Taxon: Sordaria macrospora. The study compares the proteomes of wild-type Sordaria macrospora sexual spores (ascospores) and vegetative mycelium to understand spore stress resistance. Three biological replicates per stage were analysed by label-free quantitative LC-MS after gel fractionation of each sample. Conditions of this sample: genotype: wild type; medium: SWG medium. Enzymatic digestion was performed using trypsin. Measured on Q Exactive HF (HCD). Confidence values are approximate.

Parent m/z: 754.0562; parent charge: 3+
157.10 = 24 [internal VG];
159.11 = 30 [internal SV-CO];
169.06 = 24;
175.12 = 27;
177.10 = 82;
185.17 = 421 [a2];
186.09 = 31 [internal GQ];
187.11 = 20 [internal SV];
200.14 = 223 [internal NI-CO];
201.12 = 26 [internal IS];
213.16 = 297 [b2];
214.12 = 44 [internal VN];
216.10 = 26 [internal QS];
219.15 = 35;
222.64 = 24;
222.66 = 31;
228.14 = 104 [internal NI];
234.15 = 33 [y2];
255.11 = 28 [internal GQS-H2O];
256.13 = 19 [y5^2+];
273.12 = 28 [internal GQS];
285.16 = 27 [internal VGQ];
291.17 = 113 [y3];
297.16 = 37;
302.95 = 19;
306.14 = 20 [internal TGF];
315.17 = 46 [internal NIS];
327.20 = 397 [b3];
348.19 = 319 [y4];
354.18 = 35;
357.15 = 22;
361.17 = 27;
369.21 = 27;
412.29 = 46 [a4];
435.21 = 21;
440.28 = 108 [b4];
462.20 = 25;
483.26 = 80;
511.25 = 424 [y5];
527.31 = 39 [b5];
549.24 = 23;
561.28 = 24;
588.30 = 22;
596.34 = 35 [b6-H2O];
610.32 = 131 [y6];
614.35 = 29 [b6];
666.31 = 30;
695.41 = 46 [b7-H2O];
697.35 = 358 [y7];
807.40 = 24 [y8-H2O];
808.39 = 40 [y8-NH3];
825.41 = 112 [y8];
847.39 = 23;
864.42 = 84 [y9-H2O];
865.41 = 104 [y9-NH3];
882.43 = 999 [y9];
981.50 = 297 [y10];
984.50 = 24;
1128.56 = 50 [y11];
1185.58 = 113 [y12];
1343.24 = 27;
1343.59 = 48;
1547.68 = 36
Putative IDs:
1) IVNISSVSSSTGFVGQSVYGGSK [firm, 99%]
Modified residues: none | Molecular formula: C98H158N26O35 | Calculated mass: 2259.1383 Da | Matched intensity: 87% | Bond coverage: 16 of 22 | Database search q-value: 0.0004 | Protein match: Ketoreductase domain-containing protein (SMACR_05535, A0A8S8ZXI2) | Protein's organism: Sordaria macrospora | Precursor neutral mass: 2259.147 Da